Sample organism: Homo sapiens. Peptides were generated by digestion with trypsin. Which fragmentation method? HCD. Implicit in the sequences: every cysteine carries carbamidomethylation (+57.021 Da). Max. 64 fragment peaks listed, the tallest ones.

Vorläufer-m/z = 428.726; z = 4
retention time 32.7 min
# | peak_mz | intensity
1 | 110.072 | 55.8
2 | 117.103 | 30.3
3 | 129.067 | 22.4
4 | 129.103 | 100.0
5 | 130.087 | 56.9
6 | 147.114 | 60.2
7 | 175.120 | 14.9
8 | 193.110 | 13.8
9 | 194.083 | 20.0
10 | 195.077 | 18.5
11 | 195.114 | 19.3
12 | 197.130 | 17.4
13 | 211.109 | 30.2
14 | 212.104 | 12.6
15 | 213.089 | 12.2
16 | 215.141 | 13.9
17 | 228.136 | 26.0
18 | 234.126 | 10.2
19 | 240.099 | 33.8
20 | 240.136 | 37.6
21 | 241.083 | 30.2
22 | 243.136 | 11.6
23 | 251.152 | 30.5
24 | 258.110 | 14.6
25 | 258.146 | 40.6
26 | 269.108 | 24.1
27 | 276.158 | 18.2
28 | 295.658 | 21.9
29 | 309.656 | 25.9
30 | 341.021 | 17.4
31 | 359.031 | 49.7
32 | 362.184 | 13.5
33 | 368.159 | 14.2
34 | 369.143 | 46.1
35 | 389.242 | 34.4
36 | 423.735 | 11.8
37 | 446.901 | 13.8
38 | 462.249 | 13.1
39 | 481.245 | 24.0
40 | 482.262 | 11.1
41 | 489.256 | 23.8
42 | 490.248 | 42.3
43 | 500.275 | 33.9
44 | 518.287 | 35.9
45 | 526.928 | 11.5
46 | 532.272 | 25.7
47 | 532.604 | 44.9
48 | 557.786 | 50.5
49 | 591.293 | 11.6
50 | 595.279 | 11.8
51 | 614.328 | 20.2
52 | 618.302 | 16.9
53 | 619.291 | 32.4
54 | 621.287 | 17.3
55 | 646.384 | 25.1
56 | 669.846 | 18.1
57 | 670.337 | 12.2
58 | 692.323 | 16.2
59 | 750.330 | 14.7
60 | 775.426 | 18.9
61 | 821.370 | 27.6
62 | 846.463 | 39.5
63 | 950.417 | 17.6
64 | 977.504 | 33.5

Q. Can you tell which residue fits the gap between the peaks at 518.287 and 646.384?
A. The separation is 128.097, consistent with lysine (K) at residue mass 128.095.

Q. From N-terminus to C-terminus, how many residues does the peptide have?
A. A total of 14 residues.

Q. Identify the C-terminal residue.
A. The residue is lysine (K).

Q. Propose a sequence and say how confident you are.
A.
#1 VQEQLHMAEKELEK	0.99

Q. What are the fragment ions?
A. imm H = 110.072, y1-18 = 129.103, y1-17 = 130.087, y1 = 147.114, b2-17 = 211.109, b2 = 228.136, y2-18 = 258.146, y2 = 276.158, y3 = 389.242, y7^2+ = 423.735, y8^2+ = 489.256, y4-18 = 500.275, y4 = 518.287, y9^2+ = 557.786, y10^2+ = 614.328, y5 = 646.384, y11-17^2+ = 669.846, y6 = 775.426, y7 = 846.463, y8 = 977.504

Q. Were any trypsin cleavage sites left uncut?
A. 1 (after K10).

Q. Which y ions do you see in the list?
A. y1, y2, y3, y4, y5, y6, y7, y8, y9 and y10.